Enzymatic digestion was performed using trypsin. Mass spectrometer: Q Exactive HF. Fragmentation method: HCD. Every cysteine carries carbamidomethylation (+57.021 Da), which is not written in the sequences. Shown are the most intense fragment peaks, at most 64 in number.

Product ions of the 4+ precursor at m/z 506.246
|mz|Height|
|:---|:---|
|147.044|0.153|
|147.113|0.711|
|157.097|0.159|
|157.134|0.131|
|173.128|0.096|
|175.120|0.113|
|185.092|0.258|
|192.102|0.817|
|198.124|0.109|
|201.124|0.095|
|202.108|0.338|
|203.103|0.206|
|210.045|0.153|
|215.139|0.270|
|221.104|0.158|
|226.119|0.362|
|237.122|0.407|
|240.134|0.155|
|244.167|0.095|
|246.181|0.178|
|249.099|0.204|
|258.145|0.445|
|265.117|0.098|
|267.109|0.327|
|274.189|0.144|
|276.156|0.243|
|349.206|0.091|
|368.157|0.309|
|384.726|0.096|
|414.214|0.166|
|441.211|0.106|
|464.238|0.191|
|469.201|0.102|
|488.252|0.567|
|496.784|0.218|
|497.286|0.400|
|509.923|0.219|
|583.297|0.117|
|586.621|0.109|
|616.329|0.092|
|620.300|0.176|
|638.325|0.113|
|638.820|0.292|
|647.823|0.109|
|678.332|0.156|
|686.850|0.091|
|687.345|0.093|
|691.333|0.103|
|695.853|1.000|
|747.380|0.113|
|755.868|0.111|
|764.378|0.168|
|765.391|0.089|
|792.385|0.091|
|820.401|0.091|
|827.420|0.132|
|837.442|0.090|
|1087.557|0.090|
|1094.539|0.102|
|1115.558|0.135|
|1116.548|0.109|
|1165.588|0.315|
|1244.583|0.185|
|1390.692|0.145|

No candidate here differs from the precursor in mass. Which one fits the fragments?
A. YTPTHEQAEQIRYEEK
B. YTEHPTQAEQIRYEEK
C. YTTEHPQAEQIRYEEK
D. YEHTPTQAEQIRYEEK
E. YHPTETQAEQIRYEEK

Option C: YTTEHPQAEQIRYEEK.

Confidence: almost certain
Marked peaks: y11^2+ = 695.85 | y1 = 147.11 | y2-18 = 258.15 | a2 = 237.12 | internal PQ = 226.12 | internal EH = 267.11 | y9 = 1165.59 | internal TEH = 368.16 | y10-17^2+ = 638.82 | y2 = 276.16 | y12^3+ = 509.92 | y3^2+ = 203.10 | internal EH-18 = 249.10 | y11^3+ = 464.24 | y15^3+ = 620.30 | y12^2+ = 764.38 | y11 = 1390.69 | y9^2+ = 583.30 | y10-18^2+ = 638.33 | y12-17^2+ = 755.87 | y14^3+ = 586.62 | internal PQ-28 = 198.12 | internal TTEH = 469.20 | y8 = 1094.54 | b2 = 265.12 | y11-17^2+ = 687.35 | y11-18^2+ = 686.85 | y6 = 837.44